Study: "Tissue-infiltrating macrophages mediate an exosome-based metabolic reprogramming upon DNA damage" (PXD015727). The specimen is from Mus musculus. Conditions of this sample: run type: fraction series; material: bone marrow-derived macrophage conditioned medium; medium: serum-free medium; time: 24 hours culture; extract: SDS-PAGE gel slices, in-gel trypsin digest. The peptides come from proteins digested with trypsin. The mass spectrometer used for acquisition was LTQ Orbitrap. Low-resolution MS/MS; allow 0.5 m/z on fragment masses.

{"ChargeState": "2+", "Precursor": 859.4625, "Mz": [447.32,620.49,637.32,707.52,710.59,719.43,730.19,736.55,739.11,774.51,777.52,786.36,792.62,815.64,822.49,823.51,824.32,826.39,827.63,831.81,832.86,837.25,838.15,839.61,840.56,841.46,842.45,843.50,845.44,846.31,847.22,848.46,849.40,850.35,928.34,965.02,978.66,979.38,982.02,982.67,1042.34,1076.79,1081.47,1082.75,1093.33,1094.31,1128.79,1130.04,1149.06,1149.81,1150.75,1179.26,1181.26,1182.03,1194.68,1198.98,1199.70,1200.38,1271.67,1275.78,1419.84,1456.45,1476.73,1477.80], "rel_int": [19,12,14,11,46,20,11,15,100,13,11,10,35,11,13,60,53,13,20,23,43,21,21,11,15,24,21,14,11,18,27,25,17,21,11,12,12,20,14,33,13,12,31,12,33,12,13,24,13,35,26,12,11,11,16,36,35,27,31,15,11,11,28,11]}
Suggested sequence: [Carbamidomethyl]-LAGPQLVQM[Oxidation]FIGDGAK, 75%
Annotated peaks: y5 (447.32), b6 (637.32), y7 (707.52), y13++ (710.59), b7-NH3 (719.43), b7 (736.55), y14++ (739.11), y15++ (774.51), precursor-H2O++ (850.35), y9 (982.67), y10 (1081.47), y11 (1194.68), b11 (1271.67), y13 (1419.84), y14 (1476.73), y14 isotope (1477.80)